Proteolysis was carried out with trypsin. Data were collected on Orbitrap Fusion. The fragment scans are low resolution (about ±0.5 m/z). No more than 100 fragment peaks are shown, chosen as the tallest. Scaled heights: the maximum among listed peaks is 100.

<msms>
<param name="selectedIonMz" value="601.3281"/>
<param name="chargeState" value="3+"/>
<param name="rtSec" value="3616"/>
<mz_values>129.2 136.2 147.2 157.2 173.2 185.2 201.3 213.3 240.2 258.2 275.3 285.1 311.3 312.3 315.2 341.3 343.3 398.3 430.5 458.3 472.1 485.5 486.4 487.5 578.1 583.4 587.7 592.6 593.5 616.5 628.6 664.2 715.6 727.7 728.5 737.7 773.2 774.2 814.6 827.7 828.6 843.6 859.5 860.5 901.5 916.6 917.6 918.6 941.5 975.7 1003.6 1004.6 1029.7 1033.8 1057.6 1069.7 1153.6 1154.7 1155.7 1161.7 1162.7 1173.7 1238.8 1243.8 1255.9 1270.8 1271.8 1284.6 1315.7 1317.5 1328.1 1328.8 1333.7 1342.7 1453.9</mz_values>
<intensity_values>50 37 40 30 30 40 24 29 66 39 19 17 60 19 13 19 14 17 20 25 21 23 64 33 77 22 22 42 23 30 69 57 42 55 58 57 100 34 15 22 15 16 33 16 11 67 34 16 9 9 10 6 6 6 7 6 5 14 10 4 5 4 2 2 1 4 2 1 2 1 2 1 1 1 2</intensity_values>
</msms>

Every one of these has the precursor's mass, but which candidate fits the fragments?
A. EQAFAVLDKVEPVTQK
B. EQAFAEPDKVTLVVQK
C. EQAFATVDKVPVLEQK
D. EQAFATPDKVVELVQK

Candidate D: EQAFATPDKVVELVQK.

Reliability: confident, 99%
Fragment matches:
147.2  y1+
275.3  y2+
487.5  y4+
616.5  y5+
715.6  y6+
814.6  y7+
472.1  y8++
315.2  y8+++
1057.6  y9+
1154.7  y10+
578.1  y10++
1255.9  y11+
628.6  y11++
664.2  y12++
737.7  y13++
773.2  y14++
258.2  b2+
1315.7  b12+
129.2  y1-H2O+
240.2  b2-H2O+
458.3  b4-H2O+
1069.7  b10-H2O+
1155.7  y10+ M+1